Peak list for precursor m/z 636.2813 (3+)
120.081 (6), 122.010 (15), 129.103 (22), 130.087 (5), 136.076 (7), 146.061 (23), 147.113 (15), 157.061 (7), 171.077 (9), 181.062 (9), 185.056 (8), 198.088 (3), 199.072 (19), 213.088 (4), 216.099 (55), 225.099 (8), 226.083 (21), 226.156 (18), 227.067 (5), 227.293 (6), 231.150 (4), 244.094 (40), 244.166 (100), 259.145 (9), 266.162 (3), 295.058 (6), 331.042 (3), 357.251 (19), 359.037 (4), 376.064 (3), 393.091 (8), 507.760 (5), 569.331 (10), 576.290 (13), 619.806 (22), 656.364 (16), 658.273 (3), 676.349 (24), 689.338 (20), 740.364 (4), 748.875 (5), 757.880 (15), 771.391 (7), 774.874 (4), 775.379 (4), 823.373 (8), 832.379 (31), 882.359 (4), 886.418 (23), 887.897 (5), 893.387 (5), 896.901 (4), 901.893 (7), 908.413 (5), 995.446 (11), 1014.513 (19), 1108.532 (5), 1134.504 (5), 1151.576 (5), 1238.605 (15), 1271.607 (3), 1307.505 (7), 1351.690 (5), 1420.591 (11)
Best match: no confident match

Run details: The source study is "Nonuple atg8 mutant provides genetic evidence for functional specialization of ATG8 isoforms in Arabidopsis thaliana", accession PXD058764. Source species: Arabidopsis thaliana. Experimental condition: strain: Col-0; material: seedlings, 7-day-old; extract: streptavidin pull-down of biotinylated proteins, on-bead trypsin digest. The peptides come from proteins digested with trypsin. These are HCD spectra acquired on Orbitrap Exploris 480.